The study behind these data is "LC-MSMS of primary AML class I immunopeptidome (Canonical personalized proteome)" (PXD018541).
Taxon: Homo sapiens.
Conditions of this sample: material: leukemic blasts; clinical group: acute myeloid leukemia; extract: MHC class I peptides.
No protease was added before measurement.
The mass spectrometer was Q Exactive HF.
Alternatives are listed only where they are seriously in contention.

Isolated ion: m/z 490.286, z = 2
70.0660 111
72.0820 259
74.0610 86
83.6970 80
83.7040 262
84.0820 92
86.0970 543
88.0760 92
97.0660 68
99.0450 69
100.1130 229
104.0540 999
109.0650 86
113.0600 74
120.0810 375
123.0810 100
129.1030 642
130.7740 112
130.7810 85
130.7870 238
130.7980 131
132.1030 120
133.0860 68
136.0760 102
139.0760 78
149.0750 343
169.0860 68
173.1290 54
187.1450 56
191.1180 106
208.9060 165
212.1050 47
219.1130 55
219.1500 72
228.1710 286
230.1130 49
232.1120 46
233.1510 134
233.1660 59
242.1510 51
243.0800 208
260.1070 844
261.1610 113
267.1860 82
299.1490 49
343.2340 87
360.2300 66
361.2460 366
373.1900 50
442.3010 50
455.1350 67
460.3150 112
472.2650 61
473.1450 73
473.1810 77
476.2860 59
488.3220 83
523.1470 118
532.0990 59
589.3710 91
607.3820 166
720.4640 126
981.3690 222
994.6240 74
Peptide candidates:
#1 MQIFVKTL (99%)
Calculated mass: 978.5572 Da | Intensity explained: 55% | Bond coverage: 6 of 7 | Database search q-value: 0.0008 | Observed mass: 978.557 Da
Peak assignments:
m/z 72.0820: imm V
m/z 74.0610: imm T
m/z 84.0820: imm K-17
m/z 86.0970: imm L/I
m/z 104.0540: imm M
m/z 120.0810: imm F
m/z 132.1030: y1
m/z 228.1710: int VK
m/z 232.1120: a2
m/z 233.1510: y2
m/z 233.1660: int IF-28
m/z 242.1510: int QI
m/z 243.0800: b2-17
m/z 260.1070: b2
m/z 261.1610: int IF
m/z 343.2340: y3-18
m/z 360.2300: int IFV
m/z 361.2460: y3
m/z 373.1900: b3
m/z 442.3010: y4-18
m/z 460.3150: y4
m/z 476.2860: int FVKT
m/z 488.3220: int IFVK
m/z 589.3710: y5-18
m/z 607.3820: y5
m/z 720.4640: y6